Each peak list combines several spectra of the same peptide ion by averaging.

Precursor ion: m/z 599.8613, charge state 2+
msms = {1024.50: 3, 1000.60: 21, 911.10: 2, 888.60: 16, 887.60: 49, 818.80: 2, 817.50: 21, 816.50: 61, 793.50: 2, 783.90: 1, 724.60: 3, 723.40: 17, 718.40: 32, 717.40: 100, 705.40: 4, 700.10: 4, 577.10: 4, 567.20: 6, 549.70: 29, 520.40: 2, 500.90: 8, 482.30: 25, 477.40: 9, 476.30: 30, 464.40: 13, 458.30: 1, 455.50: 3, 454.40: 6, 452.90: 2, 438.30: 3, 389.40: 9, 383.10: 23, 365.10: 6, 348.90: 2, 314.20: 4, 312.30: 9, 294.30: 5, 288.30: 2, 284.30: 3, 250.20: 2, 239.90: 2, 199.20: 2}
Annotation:
m/z 288.30: y(2) +LR
m/z 389.40: y(3) +T
m/z 476.30: y(4) +S
m/z 717.40: y(6) +LQ
m/z 816.50: y(7) +V
m/z 887.60: y(8) +A
m/z 1000.60: y(9) +L
m/z 500.90: y(9)^2
m/z 549.70: y(10)^2 +P
m/z 199.20: b(2) +TP
m/z 312.30: b(3) +L
m/z 383.10: b(4) +A
m/z 482.30: b(5) +V
m/z 723.40: b(7) +LQ
m/z 1024.50: b(10) +STL
m/z 458.30: y(4)-H2O
m/z 365.10: b(4)-H2O
m/z 464.40: b(5)-H2O
m/z 705.40: b(7)-H2O
m/z 793.50: b(8)-NH3
m/z 284.30: a(3)
m/z 454.40: a(5)
m/z 477.40: y(4) iso1
m/z 718.40: y(6) iso1
m/z 724.60: b(7) iso1
m/z 817.50: y(7) iso1
m/z 888.60: y(8) iso1
Best candidate: TPLAVLQSTLR
Estimated probability: 99%
PTMs: none
Elemental formula: C53H95N15O16
Explained intensity: 92%
Backbone bonds with an ion: 9 of 10
Species: Escherichia coli
Order not shown by the fragments: L6-Q7

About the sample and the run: The analysed material came from Escherichia coli. The spectra were recorded with CID fragmentation. Expect fragment mass errors of up to 0.5 m/z.